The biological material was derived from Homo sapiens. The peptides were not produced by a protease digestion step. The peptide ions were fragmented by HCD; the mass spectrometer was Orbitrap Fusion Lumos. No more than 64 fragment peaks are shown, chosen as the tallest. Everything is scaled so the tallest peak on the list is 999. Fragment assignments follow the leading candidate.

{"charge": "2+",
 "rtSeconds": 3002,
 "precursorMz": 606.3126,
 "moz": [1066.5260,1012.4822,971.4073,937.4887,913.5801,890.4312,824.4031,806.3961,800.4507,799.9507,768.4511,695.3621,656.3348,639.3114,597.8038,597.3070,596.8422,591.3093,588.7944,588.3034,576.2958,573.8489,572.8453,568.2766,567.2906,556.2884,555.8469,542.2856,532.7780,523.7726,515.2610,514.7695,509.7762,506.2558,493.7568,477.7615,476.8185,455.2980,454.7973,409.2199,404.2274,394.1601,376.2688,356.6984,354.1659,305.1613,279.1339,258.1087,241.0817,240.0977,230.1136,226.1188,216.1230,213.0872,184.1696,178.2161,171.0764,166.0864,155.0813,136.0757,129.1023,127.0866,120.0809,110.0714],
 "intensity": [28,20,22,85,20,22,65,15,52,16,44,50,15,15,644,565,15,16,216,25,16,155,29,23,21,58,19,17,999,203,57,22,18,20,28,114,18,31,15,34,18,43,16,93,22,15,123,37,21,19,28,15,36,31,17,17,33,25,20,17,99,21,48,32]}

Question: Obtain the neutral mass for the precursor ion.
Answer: The value is 1210.611 Da, the product of (m/z − 1.00728) and 2.

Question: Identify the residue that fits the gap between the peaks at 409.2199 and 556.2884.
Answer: It works out to 147.0685, which fits phenylalanine (F) (residue mass 147.0684).

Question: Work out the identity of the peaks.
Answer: 120.0809 imm F | 166.0864 y(1) | 230.1136 a(2) | 240.0977 b(2)-H2O | 241.0817 b(2)-NH3 | 258.1087 b(2) | 305.1613 y(2)-NH3 | 354.1659 b(3)-NH3 | 356.6984 y(5)^2 | 409.2199 y(3) | 477.7615 y(7)^2 | 514.7695 b(8)-H2O^2 | 515.2610 b(8)-NH3^2 | 523.7726 b(8)^2 | 542.2856 y(8)^2 | 556.2884 y(4) | 597.3070 prec-H2O^2 | 597.8038 prec-NH3^2 | 639.3114 b(5)-NH3 | 656.3348 b(5) | 695.3621 y(5)-NH3 | 824.4031 y(6)-NH3 | 890.4312 b(7) | 937.4887 y(7)-NH3 | 1066.5260 y(8)-NH3

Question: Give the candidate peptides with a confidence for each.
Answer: QELERFSRF
ID confidence: very high

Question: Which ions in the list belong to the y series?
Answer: y1, y3, y4, y5, y7 and y8.

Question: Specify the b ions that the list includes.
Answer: b2, b5, b7 and b8.